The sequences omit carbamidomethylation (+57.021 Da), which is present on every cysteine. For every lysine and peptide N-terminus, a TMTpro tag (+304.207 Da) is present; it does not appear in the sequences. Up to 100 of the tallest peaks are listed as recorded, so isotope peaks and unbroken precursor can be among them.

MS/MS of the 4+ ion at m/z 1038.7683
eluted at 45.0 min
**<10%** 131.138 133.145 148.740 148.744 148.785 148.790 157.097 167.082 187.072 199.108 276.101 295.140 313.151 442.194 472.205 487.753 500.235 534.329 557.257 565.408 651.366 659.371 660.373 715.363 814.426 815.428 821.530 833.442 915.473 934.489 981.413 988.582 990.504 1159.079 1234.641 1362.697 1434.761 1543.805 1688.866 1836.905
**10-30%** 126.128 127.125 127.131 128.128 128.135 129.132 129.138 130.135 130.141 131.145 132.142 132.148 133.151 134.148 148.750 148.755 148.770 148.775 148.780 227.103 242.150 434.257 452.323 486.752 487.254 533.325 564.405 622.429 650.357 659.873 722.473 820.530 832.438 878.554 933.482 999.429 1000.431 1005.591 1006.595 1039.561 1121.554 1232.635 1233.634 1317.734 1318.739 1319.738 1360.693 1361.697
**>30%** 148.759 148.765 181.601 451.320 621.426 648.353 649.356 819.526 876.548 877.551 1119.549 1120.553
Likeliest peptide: EVDPSTGELQSLQM[+15.9949]PESEGPSSLDPSQEGPTGLK selected as M+1 [90%]
Elemental formula: C163[13C]14H286N40[15N]4O67S
Monoisotopic mass: 4150.0397 Da
Matched intensity: 76%
Protein: Sequestosome-1 (Sqstm1, Q64337)
Residues: 347-380
Measured neutral mass: 4151.044 Da (M+1 peak)
Order taken from the database: P4-S5, S11-Q13, M14-D24, P25-Q27
Marked peaks: reporter (126.128) | reporter (127.125) | reporter (127.131) | reporter (128.128) | reporter (128.135) | reporter (129.132) | reporter (129.138) | reporter (130.135) | reporter (130.141) | reporter (131.138) | reporter (131.145) | reporter (132.142) | reporter (132.148) | reporter (133.145) | reporter (133.151) | reporter (134.148) | internal-GE (187.072) | internal-PT (199.108) | internal-PE (227.103) | internal-LQ (242.150) | internal-QM[+15.9949] (276.101) | internal-PSQ-H2O (295.140) | internal-PSQ (313.151) | b1 (434.257) | internal-PSQE (442.194) | y1 (451.320) | y1 13C (452.323) | internal-PSTGE (472.205) | internal-PSSLD (500.235) | b2 (533.325) | b2 13C (534.329) | y2 (564.405) | y2 13C (565.408) | y3 (621.426) | y3 13C (622.429) | b3 (648.353) | b3 13C (649.356) | b3 13C2 (650.357) | b3 13C3 (651.366) | y10++ (659.371) | y10++ 13C (659.873) | y10++ 13C2 (660.373) | y4 (722.473) | b5-H2O (814.426) | b5-H2O 13C (815.428) | y5 (819.526) | y5 13C (820.530) | y5 13C2 (821.530) | b5 (832.438) | b5 13C (833.442) | y6 (876.548) | y6 13C (877.551) | y6 13C2 (878.554) | b6-H2O (915.473) | b6 (933.482) | b6 13C (934.489) | b7 (990.504) | y7 (1005.591) | y7 13C (1006.595) | b8 (1119.549) | b8 13C (1120.553) | b8 13C2 (1121.554) | b9 (1232.635) | b9 13C (1233.634) | b9 13C2 (1234.641) | y10 (1317.734) | y10 13C (1318.739) | y10 13C2 (1319.738) | b10 (1360.693) | b10 13C (1361.697) | b10 13C2 (1362.697) | b13 (1688.866)

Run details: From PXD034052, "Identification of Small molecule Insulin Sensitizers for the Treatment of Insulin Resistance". The origin of the sample is Mus musculus. Conditions of this sample: multiplex: pooled TMTpro-16plex channels of mixed experimental conditions. Digestion of the proteins employed trypsin. Instrument used: Orbitrap Eclipse. Fragmentation used: HCD.